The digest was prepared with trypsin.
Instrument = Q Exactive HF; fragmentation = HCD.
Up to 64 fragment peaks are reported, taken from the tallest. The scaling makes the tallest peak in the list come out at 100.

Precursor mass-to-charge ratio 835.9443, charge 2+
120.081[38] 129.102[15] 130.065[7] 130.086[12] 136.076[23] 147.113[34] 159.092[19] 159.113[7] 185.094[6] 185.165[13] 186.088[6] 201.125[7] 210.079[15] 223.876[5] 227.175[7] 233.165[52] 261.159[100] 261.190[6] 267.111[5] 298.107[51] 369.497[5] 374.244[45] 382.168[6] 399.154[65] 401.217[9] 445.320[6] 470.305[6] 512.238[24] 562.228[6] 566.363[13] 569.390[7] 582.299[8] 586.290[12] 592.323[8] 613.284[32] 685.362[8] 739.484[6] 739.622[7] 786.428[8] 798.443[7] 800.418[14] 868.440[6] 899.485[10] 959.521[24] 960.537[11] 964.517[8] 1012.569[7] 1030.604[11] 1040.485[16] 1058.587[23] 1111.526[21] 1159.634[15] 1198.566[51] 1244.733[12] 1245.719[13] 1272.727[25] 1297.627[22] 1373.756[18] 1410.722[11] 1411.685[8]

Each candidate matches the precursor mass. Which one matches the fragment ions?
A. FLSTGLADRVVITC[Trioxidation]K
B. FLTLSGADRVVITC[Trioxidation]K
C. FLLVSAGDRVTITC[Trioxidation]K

C: FLLVSAGDRVTITC[Trioxidation]K.

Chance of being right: 90%
Identified fragments:
y1	147.113
y2	298.107
y3	399.154
y4	512.238
y5	613.284
y7	868.440
y9	1040.485
y10	1111.526
y11	1198.566
y12	1297.627
y13	1410.722
b2	261.159
b3	374.244
b9	959.521
b10	1058.587
b11	1159.634
b12	1272.727
b13	1373.756
y1-H2O	129.102
y1-NH3	130.086
a2	233.165
a10	1030.604
a12	1244.733
internal-LL	227.175
internal-RVTI	470.305
imm F	120.081